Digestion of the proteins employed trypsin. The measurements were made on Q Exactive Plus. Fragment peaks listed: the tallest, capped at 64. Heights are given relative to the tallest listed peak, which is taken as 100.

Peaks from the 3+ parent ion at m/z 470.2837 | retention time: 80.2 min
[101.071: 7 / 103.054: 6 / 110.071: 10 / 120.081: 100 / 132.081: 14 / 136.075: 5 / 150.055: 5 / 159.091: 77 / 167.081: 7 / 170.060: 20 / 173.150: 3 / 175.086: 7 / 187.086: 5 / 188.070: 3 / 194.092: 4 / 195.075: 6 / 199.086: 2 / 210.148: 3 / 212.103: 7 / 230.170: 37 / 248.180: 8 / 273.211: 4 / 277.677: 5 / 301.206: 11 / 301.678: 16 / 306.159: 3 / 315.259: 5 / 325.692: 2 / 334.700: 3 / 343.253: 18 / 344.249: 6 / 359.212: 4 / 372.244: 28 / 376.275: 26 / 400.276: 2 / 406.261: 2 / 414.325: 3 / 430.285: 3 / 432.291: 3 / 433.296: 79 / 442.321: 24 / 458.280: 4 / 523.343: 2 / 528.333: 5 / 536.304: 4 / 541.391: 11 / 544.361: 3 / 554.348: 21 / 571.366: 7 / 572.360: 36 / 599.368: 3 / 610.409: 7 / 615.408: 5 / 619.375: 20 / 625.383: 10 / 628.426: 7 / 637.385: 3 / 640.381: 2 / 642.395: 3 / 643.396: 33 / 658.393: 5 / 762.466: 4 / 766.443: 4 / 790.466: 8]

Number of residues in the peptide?
9 residues long.

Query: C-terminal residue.
Lysine, i.e. K.

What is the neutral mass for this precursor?
1407.829 Da, calculated as (m/z − 1.00728) × 3.

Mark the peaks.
{"immonium F": 120.081, "immonium W": 159.091, "intact tag": 230.170, "a1+": 273.211, "b1+": 301.206, "y3-NH3++": 301.678, "a2+": 344.249, "b2+": 372.244, "y1+": 376.275, "y2+": 433.296, "a4+": 544.361, "b4-H2O+": 554.348, "b4+": 572.360, "y3+": 619.375, "b5-H2O+": 625.383, "b5+": 643.396, "a6+": 762.466, "y4+": 766.443, "b6+": 790.466}

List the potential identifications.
{"[TMT6plex]-AAVTAFWGK[TMT6plex]": "99%"}

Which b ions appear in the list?
b1, b2, b4, b5 and b6.

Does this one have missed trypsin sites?
There are none.

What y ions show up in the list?
y1, y2, y3 and y4.

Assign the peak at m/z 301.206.
Ion b1+ is the peak at m/z 301.206: the first residue (A), charge 1+.